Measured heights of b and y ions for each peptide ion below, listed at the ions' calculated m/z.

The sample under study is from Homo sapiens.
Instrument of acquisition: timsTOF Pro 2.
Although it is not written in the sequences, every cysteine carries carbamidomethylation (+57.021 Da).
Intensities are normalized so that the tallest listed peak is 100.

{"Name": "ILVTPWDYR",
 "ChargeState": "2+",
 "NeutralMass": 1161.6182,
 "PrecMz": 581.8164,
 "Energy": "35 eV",
 "moz": [338.18,427.29,453.21,639.29,736.34,837.39,936.46,1049.54],
 "height": [77.9,35.6,51.9,100.0,69.2,74.0,28.9,47.1],
 "annotation": ["y2","b4","y3","y4","y5","y6","y7","y8"]}

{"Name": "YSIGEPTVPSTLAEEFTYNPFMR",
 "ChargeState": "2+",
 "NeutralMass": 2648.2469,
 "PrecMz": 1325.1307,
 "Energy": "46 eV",
 "moz": [550.25,550.28,664.32,748.35,847.42,1075.50,1316.67,1517.71],
 "height": [53.6,80.4,75.0,100.0,50.0,92.9,85.7,16.1],
 "annotation": ["b5","y4","y5","b7","b8","y8","b13","y12"]}

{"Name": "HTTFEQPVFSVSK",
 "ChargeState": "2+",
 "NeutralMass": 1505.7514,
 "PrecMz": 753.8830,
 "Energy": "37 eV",
 "moz": [234.14,239.11,333.21,340.16,420.25,487.23,567.31,616.27,744.33,763.43,841.38,891.49,940.45,1020.54,1087.52,1174.55,1268.65,1273.62,1369.70],
 "height": [52.0,76.6,38.3,37.7,46.9,6.3,32.6,38.9,51.4,17.1,31.4,7.4,100.0,27.4,14.3,32.6,21.1,45.7,37.1],
 "annotation": ["y2","b2","y3","b3","y4","b4","y5","b5","b6","y7","b7","y8","b8","y9","b9","b10","y11","b11","y12"]}

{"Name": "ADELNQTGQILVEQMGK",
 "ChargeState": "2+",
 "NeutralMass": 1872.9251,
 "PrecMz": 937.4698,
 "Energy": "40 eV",
 "moz": [316.11,335.17,429.20,463.23,543.24,592.28,671.30,691.34,772.35,804.43,829.37,917.51,957.43,1045.57,1102.59,1183.60,1203.64,1331.70,1411.71,1445.74],
 "height": [72.9,55.1,66.1,75.4,49.1,100.0,29.7,50.0,53.4,60.2,33.1,52.5,9.3,28.8,37.3,50.0,18.6,33.9,33.9,17.8],
 "annotation": ["b3","y3","b4","y4","b5","y5","b6","y6","b7","y7","b8","y8","b9","y9","y10","b11","y11","y12","b13","y13"]}

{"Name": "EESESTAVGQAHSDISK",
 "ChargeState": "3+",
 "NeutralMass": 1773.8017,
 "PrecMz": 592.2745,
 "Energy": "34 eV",
 "moz": [259.09,347.23,521.27,549.29,556.79,562.20,650.83,686.35,715.35,734.28,757.38,885.44,890.37,942.46,1041.53,1112.57],
 "height": [20.5,67.7,70.2,45.3,59.0,30.4,58.4,11.2,34.2,23.0,100.0,5.6,23.6,68.9,34.8,20.5],
 "annotation": ["b2","y3","y10^2+","y5","y11^2+","b5","y13^2+","y6","y14^2+","b7","y7","y8","b9","y9","y10","y11"]}

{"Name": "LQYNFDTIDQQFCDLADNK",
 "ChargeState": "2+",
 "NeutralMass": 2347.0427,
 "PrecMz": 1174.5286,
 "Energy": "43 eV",
 "moz": [242.15,376.18,405.21,447.22,560.30,666.32,675.33,781.35,835.36,882.40,982.43,995.48,1110.49,1110.51,1353.57,1466.66],
 "height": [81.1,36.2,60.4,100.0,10.3,46.6,66.4,7.8,34.5,47.4,63.8,52.6,37.9,91.4,7.8,8.6],
 "annotation": ["b2","y3","b3","y4","y5","b5","y6","b6","y7","b7","y8","b8","y9","b9","y11","y12"]}

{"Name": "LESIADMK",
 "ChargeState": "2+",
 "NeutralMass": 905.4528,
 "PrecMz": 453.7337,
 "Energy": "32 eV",
 "moz": [278.15,330.17,393.18,464.22,629.31,664.33,760.35],
 "height": [100.0,52.3,40.4,30.5,37.1,56.9,22.5],
 "annotation": ["y2","b3","y3","y4","b6","y6","b7"]}

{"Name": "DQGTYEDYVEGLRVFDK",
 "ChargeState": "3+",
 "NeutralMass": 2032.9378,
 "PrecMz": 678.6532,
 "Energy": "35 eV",
 "moz": [244.09,262.14,301.11,409.21,417.75,482.27,508.28,531.80,613.33,664.38,670.85,735.37,777.46,816.90,834.48,867.42,895.93,963.53,1062.59,1225.66,1340.68,1469.73],
 "height": [56.7,61.1,36.3,50.3,52.2,38.2,37.6,57.3,36.9,22.9,54.8,100.0,24.2,66.9,41.4,32.5,54.8,77.7,21.0,35.7,19.8,15.3],
 "annotation": ["b2","y2","b3","y3","y7^2+","y8^2+","y4","y9^2+","y10^2+","y5","y11^2+","y12^2+","y6","y13^2+","y7","y14^2+","y15^2+","y8","y9","y10","y11","y12"]}